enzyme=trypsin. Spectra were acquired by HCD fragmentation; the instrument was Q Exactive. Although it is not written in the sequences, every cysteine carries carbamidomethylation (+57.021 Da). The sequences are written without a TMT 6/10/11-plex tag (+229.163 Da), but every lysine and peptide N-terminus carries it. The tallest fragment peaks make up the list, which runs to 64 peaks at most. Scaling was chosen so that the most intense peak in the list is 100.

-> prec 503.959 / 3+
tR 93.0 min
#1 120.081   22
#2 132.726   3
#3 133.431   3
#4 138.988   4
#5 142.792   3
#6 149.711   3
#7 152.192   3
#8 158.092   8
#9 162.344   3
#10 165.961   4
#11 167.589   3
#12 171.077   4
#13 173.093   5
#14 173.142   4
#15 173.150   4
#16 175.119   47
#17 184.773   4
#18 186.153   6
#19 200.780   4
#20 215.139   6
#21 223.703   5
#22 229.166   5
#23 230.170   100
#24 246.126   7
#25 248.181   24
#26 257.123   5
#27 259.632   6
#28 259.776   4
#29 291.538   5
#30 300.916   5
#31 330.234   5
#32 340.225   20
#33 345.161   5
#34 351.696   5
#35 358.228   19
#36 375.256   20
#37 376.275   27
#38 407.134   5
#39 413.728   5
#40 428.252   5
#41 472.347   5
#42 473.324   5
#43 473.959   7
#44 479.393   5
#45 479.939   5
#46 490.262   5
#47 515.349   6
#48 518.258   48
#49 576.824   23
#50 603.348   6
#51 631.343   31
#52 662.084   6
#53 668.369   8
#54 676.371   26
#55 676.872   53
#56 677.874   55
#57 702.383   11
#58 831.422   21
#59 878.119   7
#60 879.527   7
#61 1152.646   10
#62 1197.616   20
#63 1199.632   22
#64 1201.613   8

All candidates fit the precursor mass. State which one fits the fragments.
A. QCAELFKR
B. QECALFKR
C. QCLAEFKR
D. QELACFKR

Option: C; peptide: QCLAEFKR. b and y ions that find a matching peak: 8 for A, 7 for B, 11 for C and 7 for D.

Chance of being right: 99%
Peak labels: 175.119 (y1), 340.225 (y3^2+), 879.527 (y5), 1152.646 (y7), 576.824 (y7^2+), 358.228 (b1), 518.258 (b2), 631.343 (b3), 702.383 (b4), 831.422 (b5), 668.369 (b7^2+), 158.092 (y1-NH3), 515.349 (y2-NH3), 330.234 (a1), 490.262 (a2), 603.348 (a3), 345.161 (internal CLA), 120.081 (immonium F), 230.170 (cleaved tag)